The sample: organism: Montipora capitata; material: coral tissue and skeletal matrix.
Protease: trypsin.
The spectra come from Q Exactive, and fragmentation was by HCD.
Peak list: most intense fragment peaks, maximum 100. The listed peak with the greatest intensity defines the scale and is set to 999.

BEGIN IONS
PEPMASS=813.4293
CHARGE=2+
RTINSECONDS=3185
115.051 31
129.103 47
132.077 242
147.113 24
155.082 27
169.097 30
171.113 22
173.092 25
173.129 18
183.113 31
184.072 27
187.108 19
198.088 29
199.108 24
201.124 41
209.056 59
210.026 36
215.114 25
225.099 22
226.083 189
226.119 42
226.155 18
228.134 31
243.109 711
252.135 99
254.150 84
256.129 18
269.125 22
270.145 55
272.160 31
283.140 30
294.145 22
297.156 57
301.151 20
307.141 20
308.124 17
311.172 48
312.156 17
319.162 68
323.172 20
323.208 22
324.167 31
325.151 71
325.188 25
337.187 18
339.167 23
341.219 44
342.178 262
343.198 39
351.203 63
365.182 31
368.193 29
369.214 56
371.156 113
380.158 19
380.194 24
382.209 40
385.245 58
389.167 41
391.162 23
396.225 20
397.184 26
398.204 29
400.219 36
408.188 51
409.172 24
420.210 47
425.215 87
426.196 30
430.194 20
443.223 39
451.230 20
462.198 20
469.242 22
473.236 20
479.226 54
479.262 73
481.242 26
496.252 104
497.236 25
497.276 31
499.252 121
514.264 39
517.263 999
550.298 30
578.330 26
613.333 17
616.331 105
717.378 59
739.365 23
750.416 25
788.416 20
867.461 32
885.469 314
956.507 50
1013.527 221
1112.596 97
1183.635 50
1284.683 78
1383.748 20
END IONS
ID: none found
Precursor neutral mass: 1624.844 Da